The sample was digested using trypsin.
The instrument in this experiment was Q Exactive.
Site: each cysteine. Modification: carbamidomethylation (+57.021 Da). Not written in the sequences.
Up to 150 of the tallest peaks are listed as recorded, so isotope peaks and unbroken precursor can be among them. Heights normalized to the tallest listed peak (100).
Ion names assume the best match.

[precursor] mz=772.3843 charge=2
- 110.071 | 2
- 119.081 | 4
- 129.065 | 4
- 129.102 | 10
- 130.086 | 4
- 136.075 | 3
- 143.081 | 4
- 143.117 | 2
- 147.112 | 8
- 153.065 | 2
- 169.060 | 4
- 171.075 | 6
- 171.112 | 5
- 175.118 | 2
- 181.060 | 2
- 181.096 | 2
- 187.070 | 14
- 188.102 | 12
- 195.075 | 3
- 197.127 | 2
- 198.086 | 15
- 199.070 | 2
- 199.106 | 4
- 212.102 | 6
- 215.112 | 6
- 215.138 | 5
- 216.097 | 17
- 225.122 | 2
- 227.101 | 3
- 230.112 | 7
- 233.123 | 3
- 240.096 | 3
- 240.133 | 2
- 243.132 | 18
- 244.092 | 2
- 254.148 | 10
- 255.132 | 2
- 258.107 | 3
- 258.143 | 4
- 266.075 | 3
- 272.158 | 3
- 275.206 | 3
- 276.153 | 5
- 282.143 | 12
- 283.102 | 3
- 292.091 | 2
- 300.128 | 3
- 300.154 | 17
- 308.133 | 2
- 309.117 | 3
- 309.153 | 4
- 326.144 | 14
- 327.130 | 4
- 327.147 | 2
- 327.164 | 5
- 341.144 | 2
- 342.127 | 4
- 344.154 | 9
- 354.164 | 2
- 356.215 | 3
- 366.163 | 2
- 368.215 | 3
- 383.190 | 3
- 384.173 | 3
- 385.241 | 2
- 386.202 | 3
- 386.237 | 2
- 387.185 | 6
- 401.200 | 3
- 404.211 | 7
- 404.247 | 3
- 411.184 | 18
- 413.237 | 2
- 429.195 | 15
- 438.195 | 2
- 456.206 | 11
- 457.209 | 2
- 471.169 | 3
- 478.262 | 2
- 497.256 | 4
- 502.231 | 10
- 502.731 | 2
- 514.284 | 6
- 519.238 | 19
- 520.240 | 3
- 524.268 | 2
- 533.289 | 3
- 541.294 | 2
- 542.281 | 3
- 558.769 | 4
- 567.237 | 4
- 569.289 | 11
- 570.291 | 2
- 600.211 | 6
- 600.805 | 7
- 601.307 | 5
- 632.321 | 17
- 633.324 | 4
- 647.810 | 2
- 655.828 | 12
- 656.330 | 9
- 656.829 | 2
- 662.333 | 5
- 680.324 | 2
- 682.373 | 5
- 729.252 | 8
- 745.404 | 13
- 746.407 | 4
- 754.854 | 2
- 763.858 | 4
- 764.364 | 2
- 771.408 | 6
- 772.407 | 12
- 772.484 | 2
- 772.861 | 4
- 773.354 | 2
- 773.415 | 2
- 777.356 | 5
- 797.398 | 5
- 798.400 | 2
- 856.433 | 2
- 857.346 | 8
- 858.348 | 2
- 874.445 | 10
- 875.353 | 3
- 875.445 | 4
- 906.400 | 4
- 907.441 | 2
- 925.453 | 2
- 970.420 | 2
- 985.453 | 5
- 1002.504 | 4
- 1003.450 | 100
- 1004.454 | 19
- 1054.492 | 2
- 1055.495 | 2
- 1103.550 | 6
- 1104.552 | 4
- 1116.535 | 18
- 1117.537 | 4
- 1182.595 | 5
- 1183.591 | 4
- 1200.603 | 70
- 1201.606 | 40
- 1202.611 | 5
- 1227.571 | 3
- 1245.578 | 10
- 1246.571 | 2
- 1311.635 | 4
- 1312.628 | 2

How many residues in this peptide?
Its length is 13 residues.

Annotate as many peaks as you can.
147.112 y1+ +K, 276.153 y2+ +E, 404.211 y3+ +Q, 519.238 y4+ +D, 632.321 y5+ +I, 745.404 y6+ +I, 874.445 y7+ +E, 1002.504 y8+ +Q, 1103.550 y9+ +T, 1200.603 y10+ +P, 600.805 y10++, 216.097 b2+ +NT, 344.154 b3+ +Q, 129.102 y1-H2O+, 130.086 y1-NH3+, 258.143 y2-H2O+, 386.202 y3-H2O+, 387.185 y3-NH3+, 856.433 y7-H2O+, 1182.595 y10-H2O+, 1311.635 y11-NH3+, 655.828 y11-H2O++, 198.086 b2-H2O+, 199.070 b2-NH3+, 326.144 b3-H2O+, 327.130 b3-NH3+, 188.102 a2+, 763.858 parent-NH3++, 309.153 TQP-H2O internal, 327.164 TQP internal, 356.215 EII internal, 456.206 PTQE internal, 569.289 PTQEI internal, 682.373 PTQEII internal, 327.147 b3-H2O+ M+1, 457.209 PTQE internal M+1, 520.240 y4+ M+1, 570.291 PTQEI internal M+1, 601.307 y10++ M+1, 633.324 y5+ M+1, 656.330 y11-H2O++ M+1, 656.829 y11-H2O++ M+2, 746.407 y6+ M+1, 764.364 parent-NH3++ M+1, 875.445 y7+ M+1, 1104.552 y9+ M+1, 1183.591 y10-H2O+ M+1, 1201.606 y10+ M+1, 1202.611 y10+ M+2, 1312.628 y11-NH3+ M+1

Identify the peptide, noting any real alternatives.
  NTQPTQEIIDQEK (confidence 99%)
Another precursor seems to contribute: EGLELPEDEEEKK/2 at m/z 772.87, with 187.070 b2+, 275.206 y2+, 300.154 b3+, 404.247 y3+, 429.195 b4+, 533.289 y4+, 542.281 b5+, 662.333 y5+, 777.356 y6+, 906.400 y7+, 1003.450 y8+, 1116.535 y9+, 1245.578 y10+